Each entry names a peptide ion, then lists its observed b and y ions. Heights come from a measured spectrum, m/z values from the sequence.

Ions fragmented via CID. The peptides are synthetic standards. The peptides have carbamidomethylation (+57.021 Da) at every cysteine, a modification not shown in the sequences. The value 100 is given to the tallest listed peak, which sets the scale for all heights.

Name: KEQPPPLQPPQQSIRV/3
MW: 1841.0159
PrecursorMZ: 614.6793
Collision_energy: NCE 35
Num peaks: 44
194.139 1 y3^2
242.132 1 b4^2
258.145 1 b2
274.187 2 y2
290.658 4 b5^2
301.685 1 y5^2
339.184 5 b6^2
365.714 1 y6^2
386.203 8 b3
387.271 3 y3
395.727 3 b7^2
414.240 2 y7^2
459.756 15 b8^2
462.767 100 y8^2
474.303 2 y4
483.256 3 b4
508.282 4 b9^2
526.796 5 y9^2
556.809 3 b10^2
580.309 3 b5
583.338 1 y10^2
602.362 2 y5
620.838 1 b11^2
631.864 1 y11^2
677.362 1 b6
680.391 1 y12^2
684.867 2 b12^2
728.917 13 y13^2
730.421 2 y6
784.925 4 b14^2
790.446 8 b7
792.946 1 y14^2
827.473 6 y7
857.468 1 y15^2
862.976 1 b15^2
918.504 45 b8
924.526 35 y8
1015.557 1 b9
1052.585 1 y9
1112.610 1 b10
1165.669 1 y10
1240.668 1 b11
1262.722 1 y11
1359.774 1 y12

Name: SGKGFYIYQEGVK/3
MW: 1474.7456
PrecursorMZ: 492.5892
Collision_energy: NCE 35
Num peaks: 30
147.113 2 y1
246.181 1 y2
273.156 9 b3
280.656 2 y5^2
303.203 5 y3
320.658 6 b6^2
330.177 1 b4
362.187 62 y6^2
377.200 42 b7^2
418.729 20 y7^2
432.245 12 y4
458.732 25 b8^2
477.246 3 b5
500.261 1 y8^2
522.761 12 b9^2
560.304 32 y5
573.795 1 y9^2
587.282 9 b10^2
602.306 1 y10^2
615.793 5 b11^2
640.309 63 b6
665.327 20 b12^2
666.353 3 y11^2
694.864 1 y12^2
723.367 100 y6
753.393 38 b7
836.451 6 y7
916.456 2 b8
999.515 1 y8
1044.515 1 b9

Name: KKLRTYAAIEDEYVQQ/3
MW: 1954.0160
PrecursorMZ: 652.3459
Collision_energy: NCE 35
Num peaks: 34
257.197 4 b2
263.695 1 b4^2
275.135 4 y2
370.281 1 b3
374.203 1 y3
395.750 1 b6^2
431.269 1 b7^2
466.787 1 b8^2
523.329 3 b9^2
526.382 1 b4
537.267 1 y4
587.851 2 b10^2
627.430 1 b5
645.364 2 b11^2
666.309 1 y5
709.886 6 b12^2
781.336 1 y6
790.493 1 b6
791.417 23 b13^2
793.378 1 y13^2
840.951 81 b14^2
849.920 2 y14^2
861.531 1 b7
904.981 100 b15^2
910.379 1 y7
913.968 1 y15^2
932.568 1 b8
1023.463 1 y8
1045.652 1 b9
1094.500 1 y9
1165.537 1 y10
1174.694 1 b10
1289.721 1 b11
1680.896 1 b14

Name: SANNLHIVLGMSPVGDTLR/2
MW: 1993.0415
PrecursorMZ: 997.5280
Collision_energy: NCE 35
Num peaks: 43
288.203 2 y2
387.162 3 b4
389.251 12 y3
488.250 5 y9^2
500.246 10 b5
504.278 6 y4
510.285 9 b10^2
561.299 7 y5
573.303 5 y11^2
619.322 3 b12^2
637.305 28 b6
660.367 3 y6
667.848 9 b13^2
679.379 9 y13^2
717.382 7 b14^2
747.909 13 y14^2
750.389 52 b7
757.420 34 y7
803.406 21 b16^2
804.451 12 y15^2
844.452 46 y8
849.458 51 b8
861.472 11 y16^2
910.472 17 b18^2
918.493 13 y17^2
962.542 57 b9
975.493 65 y9
1019.563 18 b10
1032.514 100 y10
1145.598 60 y11
1150.604 22 b11
1237.636 23 b12
1244.667 97 y12
1334.688 7 b13
1357.751 46 y13
1433.757 6 b14
1490.778 3 b15
1494.810 24 y14
1605.805 11 b16
1607.894 3 y15
1706.853 1 b17
1721.937 1 y16
1819.937 5 b18

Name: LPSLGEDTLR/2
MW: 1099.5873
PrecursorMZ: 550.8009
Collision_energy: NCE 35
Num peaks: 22
175.119 2 y1
211.144 3 b2
288.203 1 y2
298.176 5 b3
317.164 1 y5^2
345.674 1 y6^2
389.251 7 y3
402.217 1 y7^2
411.260 6 b4
445.733 2 y8^2
468.282 2 b5
494.259 100 y9^2
504.278 7 y4
597.324 1 b6
633.320 5 y5
690.342 45 y6
712.351 5 b7
803.426 8 y7
813.399 1 b8
890.458 21 y8
926.483 1 b9
987.511 3 y9

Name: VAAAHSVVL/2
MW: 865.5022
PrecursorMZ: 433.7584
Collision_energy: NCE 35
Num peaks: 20
132.102 19 y1
171.113 16 b2
231.170 56 y2
242.150 2 b3
269.143 1 b6^2
313.187 5 b4
318.677 8 b7^2
330.239 2 y3
348.706 5 y7^2
368.211 42 b8^2
384.224 3 y8^2
417.271 6 y4
450.246 4 b5
537.278 2 b6
554.330 2 y5
625.367 5 y6
636.346 89 b7
696.404 48 y7
735.415 100 b8
767.441 7 y8

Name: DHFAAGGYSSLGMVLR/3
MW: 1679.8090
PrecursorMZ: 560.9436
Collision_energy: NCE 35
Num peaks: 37
175.119 5 y1
236.103 1 b4^2
253.093 1 b2
259.660 1 y4^2
288.170 11 y5^2
288.203 11 y2
300.132 1 b6^2
328.643 1 b7^2
344.712 3 y6^2
387.271 12 y3
388.228 5 y7^2
400.162 1 b3
410.175 6 b8^2
431.744 7 y8^2
453.691 8 b9^2
497.207 8 b10^2
513.276 5 y9^2
518.312 17 y4
541.787 18 y10^2
542.236 18 b5
553.749 34 b11^2
575.333 100 y5
582.259 23 b12^2
599.257 7 b6
647.780 17 b13^2
656.279 3 b7
688.417 17 y6
697.314 27 b14^2
714.869 2 y14^2
753.856 22 b15^2
775.449 6 y7
783.398 3 y15^2
819.342 5 b8
862.482 4 y8
906.374 3 b9
993.406 5 b10
1163.512 1 b12

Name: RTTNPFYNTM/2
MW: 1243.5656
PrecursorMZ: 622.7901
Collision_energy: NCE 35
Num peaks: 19
251.106 8 y2
258.156 1 b2
359.188 2 b6^2
359.204 2 b3
365.149 8 y3
440.719 2 b7^2
473.247 30 b4
497.741 4 b8^2
528.212 8 y4
548.265 100 b9^2
570.299 10 b5
675.281 1 y5
717.368 14 b6
772.333 24 y6
880.431 30 b7
886.376 2 y7
987.424 1 y8
994.474 21 b8
1095.522 8 b9

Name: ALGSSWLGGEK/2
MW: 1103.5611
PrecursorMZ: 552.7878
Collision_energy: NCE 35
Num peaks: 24
185.128 13 b2
242.150 3 b3
252.145 1 y5^2
276.155 1 y2
329.182 3 b4
333.177 3 y3
345.184 1 y6^2
388.701 2 y7^2
390.198 13 y4
416.214 3 b5
432.217 2 y8^2
460.727 12 y9^2
503.282 11 y5
517.269 10 y10^2
602.293 4 b6
689.362 15 y6
715.377 7 b7
772.399 3 b8
776.394 21 y7
829.420 3 b9
863.426 10 y8
920.447 100 y9
958.463 4 b10
1033.531 1 y10

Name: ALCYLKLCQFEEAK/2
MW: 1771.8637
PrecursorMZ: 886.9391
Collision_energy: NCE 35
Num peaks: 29
345.159 15 b3
347.193 4 y3
456.200 1 y7^2
476.235 6 y4
508.222 19 b4
621.307 24 b5
623.304 15 y5
633.332 3 y10^2
649.325 1 b10^2
713.846 2 b11^2
749.401 11 b6
751.362 14 y6
778.368 4 b12^2
794.879 70 y12^2
813.886 4 b13^2
851.421 7 y13^2
862.486 39 b7
911.393 63 y7
1022.516 8 b8
1024.477 100 y8
1150.575 11 b9
1152.572 77 y9
1265.656 36 y10
1297.643 9 b10
1426.686 19 b11
1428.719 20 y11
1555.728 21 b12
1588.750 4 y12
1626.766 11 b13

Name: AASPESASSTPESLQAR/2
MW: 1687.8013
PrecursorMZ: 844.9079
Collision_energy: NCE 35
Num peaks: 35
246.156 1 y2
327.166 1 b4
374.215 6 y3
451.241 1 y8^2
456.209 2 b5
487.299 4 y4
543.241 3 b6
573.791 1 y11^2
574.331 8 y5
614.278 9 b7
617.307 1 y12^2
681.828 1 y13^2
701.310 6 b8
703.373 2 y6
730.355 100 y14^2
773.871 33 y15^2
788.342 6 b9
800.426 100 y7
809.389 1 y16^2
889.390 16 b10
901.474 31 y8
986.443 1 b11
988.506 26 y9
1075.538 44 y10
1115.485 2 b12
1146.575 11 y11
1202.517 1 b13
1233.607 12 y12
1315.601 4 b14
1362.650 1 y13
1443.660 2 b15
1459.702 2 y14
1514.697 2 b16
1546.734 1 y15
1617.771 1 y16